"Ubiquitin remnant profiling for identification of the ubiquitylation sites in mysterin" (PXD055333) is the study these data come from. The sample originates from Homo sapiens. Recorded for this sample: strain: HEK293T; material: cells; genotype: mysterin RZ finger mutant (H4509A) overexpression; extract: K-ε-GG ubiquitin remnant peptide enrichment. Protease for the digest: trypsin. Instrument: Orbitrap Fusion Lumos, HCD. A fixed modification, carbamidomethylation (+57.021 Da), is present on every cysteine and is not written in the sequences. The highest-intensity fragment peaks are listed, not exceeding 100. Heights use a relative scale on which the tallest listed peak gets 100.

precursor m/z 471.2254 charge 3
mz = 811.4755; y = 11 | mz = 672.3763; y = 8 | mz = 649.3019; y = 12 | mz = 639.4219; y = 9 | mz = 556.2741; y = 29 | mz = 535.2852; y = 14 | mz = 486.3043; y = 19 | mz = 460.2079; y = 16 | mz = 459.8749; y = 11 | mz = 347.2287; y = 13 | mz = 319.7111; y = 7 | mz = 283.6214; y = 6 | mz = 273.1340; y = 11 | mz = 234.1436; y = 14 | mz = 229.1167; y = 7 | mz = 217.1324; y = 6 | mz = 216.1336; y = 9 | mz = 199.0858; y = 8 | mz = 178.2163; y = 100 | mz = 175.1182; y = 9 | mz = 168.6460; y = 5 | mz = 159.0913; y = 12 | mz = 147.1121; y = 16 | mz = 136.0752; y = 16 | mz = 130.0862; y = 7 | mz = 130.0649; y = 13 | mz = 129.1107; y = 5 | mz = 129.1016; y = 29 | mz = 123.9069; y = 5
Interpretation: NWRPYCGMLSK
Chance of being right: 99%
Elemental formula: C62H94N18O16S2
Theoretical neutral mass: 1410.6537 Da
Intensity explained: 44%
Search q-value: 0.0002
Neutral mass: 1410.654 Da
Peaks accounted for: y1-18 (129.1016), y1-17 (130.0862), imm Y (136.0752), y1 (147.1121), imm W (159.0913), y2-18 (216.1336), b3^2 (229.1167), y2 (234.1436), a2 (273.1340), y3 (347.2287), y5 (535.2852), y9^2 (556.2741), y10^2 (649.3019)